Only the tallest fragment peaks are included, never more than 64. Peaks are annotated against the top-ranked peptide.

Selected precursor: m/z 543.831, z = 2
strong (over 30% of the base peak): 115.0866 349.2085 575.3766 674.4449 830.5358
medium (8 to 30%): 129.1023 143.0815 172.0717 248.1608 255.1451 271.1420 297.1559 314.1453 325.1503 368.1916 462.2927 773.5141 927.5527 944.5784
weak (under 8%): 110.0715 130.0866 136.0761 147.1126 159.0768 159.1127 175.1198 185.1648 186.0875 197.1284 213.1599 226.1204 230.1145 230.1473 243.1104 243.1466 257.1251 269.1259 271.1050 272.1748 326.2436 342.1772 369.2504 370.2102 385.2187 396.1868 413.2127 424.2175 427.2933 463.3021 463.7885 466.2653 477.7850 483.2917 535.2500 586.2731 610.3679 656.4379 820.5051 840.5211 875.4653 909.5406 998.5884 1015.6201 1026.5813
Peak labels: {"115.09": "a2", "129.10": "y1-H2O", "130.09": "y1-NH3", "143.08": "b2", "147.11": "y1", "172.07": "int(NG)", "185.16": "int(VL-CO)", "186.09": "int(AN)", "213.16": "int(VL)", "230.15": "y2-H2O", "243.11": "int(ANG)", "248.16": "y2", "257.13": "b3", "271.14": "int(NGV)", "314.15": "b4", "326.24": "int(VLI)", "342.18": "int(ANGV)", "349.21": "y3", "369.25": "int(GVVL)", "370.21": "int(NGVV)", "385.22": "a5", "396.19": "b5-NH3", "413.21": "b5", "427.29": "int(VLIT)", "462.29": "y4", "463.79": "y9-H2O²⁺", "575.38": "y5", "656.44": "y6-H2O", "674.44": "y6", "773.51": "y7", "830.54": "y8", "927.55": "y9-NH3", "944.58": "y9", "998.59": "y10-NH3", "1015.62": "y10"}
Suggested sequence: AANGVVLITTK
Confidence: 95%
Competing matches: AANGVVIITTK, probability 5%
I/L variants: identical fragment masses.
Mods: none
Calculated mass: 1085.6445 Da
Bond coverage: 10 of 10

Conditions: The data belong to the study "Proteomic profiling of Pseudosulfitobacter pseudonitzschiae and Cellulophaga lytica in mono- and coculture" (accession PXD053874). Species listed for the study: Cellulophaga lytica and Pseudosulfitobacter pseudonitzschiae. Digestion: trypsin. MS/MS on Orbitrap Exploris 480, fragmentation by HCD.